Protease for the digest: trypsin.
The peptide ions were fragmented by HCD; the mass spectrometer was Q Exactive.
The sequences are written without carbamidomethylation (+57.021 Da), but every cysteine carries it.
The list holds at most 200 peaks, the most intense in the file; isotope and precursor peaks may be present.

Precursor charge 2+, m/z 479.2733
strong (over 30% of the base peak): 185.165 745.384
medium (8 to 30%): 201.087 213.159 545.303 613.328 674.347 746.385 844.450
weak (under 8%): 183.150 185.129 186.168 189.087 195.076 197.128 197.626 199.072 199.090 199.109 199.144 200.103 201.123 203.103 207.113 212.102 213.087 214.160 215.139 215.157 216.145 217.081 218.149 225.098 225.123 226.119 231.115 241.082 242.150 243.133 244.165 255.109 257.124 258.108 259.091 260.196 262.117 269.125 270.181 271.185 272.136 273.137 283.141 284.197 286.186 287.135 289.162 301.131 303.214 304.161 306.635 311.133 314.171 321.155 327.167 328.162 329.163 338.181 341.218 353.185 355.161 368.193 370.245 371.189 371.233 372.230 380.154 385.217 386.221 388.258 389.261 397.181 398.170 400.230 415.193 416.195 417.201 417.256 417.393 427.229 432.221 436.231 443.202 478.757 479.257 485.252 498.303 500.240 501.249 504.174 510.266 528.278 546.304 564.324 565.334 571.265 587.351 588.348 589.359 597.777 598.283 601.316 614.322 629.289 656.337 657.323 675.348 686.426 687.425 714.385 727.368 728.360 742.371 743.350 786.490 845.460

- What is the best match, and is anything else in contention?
  1) LVAELQER	secure

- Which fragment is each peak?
  745.384 [y6], 185.165 [a2], 545.303 [y4], 746.385 [y6 iso1], 844.450 [y7], 674.347 [y5], 213.159 [b2], 201.087 [internal-AE], 242.150 [internal-LQ], 528.278 [y4-NH3], 845.460 [y7 iso1], 675.348 [y5 iso1], 415.193 [y3-NH3], 546.304 [y4 iso1], 215.139 [internal-EL-CO], 728.360 [y6-NH3], 314.171 [internal-AEL], 432.221 [y3], 186.168 [a2 iso1], 304.161 [y2], 287.135 [y2-NH3], 656.337 [y5-H2O], 727.368 [y6-H2O], 243.133 [internal-EL], 657.323 [y5-NH3], 284.197 [b3], 225.123 [internal-EL-H2O], 258.108 [internal-QE], 416.195 [y3-NH3 iso1], 214.160 [b2 iso1], 216.145 [internal-EL-CO iso1]
Probably co-isolated: LDRLDEEFNRK [z=3] - 303.214 [y2], 385.217 [b3], 417.256 [y3], 498.303 [b4], 564.324 [y4], 613.328 [b5], 742.371 [b6]